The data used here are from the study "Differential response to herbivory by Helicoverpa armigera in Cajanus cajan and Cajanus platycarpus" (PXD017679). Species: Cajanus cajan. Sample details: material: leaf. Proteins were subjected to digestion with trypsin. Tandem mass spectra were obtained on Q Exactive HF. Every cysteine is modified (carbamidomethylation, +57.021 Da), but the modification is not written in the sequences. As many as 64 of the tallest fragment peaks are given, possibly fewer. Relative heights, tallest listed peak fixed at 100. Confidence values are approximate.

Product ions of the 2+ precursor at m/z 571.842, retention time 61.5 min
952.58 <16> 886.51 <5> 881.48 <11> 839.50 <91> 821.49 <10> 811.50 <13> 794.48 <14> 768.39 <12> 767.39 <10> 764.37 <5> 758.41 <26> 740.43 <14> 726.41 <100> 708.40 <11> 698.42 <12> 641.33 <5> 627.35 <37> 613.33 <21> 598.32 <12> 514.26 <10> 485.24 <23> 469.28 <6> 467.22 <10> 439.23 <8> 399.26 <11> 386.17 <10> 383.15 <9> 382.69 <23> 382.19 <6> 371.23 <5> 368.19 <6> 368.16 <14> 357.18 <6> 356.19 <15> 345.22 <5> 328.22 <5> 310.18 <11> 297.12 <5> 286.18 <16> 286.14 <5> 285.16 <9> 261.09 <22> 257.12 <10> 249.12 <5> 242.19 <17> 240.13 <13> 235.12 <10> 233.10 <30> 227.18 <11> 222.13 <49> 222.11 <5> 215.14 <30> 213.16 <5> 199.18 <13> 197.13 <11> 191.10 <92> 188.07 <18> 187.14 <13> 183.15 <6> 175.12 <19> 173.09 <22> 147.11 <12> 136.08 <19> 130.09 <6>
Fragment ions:
y2-H2O+ 173.09
y2+ 191.10
b2+ 242.19
internal AGGA 257.12
internal GGAV 285.16
y3-H2O+ 286.18
internal LLT 328.22
b3+ 371.23
y4-H2O+ 399.26
b7+ 627.35
a8+ 698.42
b8-H2O+ 708.40
b8+ 726.41
a9+ 811.50
b9-H2O+ 821.49
b9+ 839.50
b10+ 952.58
Rank 1: IKEAGGAVLLTA (confidence 99%)
Formula: C51H91N13O16; Share of listed intensity explained: 44%; Bonds covered: 6 of 11; Source protein: 60S ribosomal protein L27a-3 (KK1_012574, A0A151TH23); Location: 137-148